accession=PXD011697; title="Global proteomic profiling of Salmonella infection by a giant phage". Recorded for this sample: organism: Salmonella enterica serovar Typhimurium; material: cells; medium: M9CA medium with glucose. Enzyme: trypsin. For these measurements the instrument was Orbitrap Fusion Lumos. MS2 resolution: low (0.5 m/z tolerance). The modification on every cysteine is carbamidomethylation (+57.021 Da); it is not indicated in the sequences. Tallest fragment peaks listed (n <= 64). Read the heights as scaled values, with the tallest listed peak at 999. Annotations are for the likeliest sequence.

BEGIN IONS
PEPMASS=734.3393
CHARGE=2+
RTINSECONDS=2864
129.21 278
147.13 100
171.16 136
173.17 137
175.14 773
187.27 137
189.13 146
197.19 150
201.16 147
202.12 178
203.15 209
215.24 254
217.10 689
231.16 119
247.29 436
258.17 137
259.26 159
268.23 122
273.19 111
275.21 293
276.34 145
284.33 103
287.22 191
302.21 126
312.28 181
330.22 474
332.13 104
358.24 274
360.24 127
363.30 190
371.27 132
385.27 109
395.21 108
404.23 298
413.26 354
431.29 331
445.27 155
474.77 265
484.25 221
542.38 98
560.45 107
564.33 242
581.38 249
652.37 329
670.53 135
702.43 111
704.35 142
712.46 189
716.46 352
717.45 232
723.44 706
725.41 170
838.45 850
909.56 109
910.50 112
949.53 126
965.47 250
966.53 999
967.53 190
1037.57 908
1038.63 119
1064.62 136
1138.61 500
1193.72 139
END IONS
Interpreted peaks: 966.53 y8, 1037.57 y9, 838.45 y7, 175.14 y1, 723.44 y6, 217.10 b2, 1138.61 y10, 330.22 b3, 413.26 b4-H2O, 431.29 b4, 652.37 y5, 581.38 y4, 564.33 y4-NH3, 363.30 y3, 967.53 y8 isotope, 312.28 b3-H2O, 725.41 p-H2O^2+, 259.26 y2-NH3, 189.13 a2, 302.21 a3, 1038.63 y9 isotope
Ranking:
#1 TDLTAQDAAW[Dioxidation]STR (prob. 0.85)
Molecular formula: C60H94N18O25
Calculated monoisotopic mass: 1466.6638 Da
Matched intensity: 54%
Bond coverage: 10 of 12
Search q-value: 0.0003
Measured neutral mass: 1466.664 Da
Residues the ladder does not order: T1-D2, S11-T12